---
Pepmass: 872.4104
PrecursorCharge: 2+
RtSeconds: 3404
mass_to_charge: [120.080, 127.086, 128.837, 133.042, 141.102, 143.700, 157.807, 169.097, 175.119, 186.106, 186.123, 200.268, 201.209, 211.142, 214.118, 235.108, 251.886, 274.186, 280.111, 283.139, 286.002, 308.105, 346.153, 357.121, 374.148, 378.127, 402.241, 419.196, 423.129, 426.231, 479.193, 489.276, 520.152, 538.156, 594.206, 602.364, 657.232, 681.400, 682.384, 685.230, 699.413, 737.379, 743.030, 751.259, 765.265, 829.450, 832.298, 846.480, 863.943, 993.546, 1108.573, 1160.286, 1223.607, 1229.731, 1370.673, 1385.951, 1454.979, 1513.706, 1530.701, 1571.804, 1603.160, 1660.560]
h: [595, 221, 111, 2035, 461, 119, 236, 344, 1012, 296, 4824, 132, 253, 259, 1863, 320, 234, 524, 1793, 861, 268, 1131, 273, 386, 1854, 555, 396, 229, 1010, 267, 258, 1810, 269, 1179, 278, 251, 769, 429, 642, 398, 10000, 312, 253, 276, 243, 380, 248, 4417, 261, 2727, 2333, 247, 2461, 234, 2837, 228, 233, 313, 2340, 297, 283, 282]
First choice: NVC(cam)FDDFFPISQVR (99%)
Modifications: carbamidomethylation on C3; Elemental formula: C79H114N20O23S; Calculated mass: 1742.8086 Da; Backbone bonds with an ion: 12 of 13
Explained peaks:
* 120.080 = immonium F
* 133.042 = immonium C(cam)
* 175.119 = y1
* 186.123 = a2
* 211.142 = int(PI)
* 214.118 = b2
* 274.186 = y2
* 280.111 = int(C(cam)F-CO)
* 308.105 = int(C(cam)F)
* 346.153 = a3
* 357.121 = b3-NH3
* 374.148 = b3
* 378.127 = int(FDD)
* 402.241 = y3
* 423.129 = int(C(cam)FD)
* 426.231 = int(PISQ)
* 489.276 = y4
* 538.156 = int(C(cam)FDD)
* 602.364 = y5
* 681.400 = y6-H2O
* 682.384 = y6-NH3
* 699.413 = y6
* 829.450 = y7-NH3
* 846.480 = y7
* 993.546 = y8
* 1108.573 = y9
* 1223.607 = y10
* 1370.673 = y11
* 1530.701 = y12

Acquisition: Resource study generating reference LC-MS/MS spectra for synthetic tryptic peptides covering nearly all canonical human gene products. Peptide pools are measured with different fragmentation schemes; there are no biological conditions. Sample details: run type: standard. The fragmentation method was HCD. Material: synthetic peptides.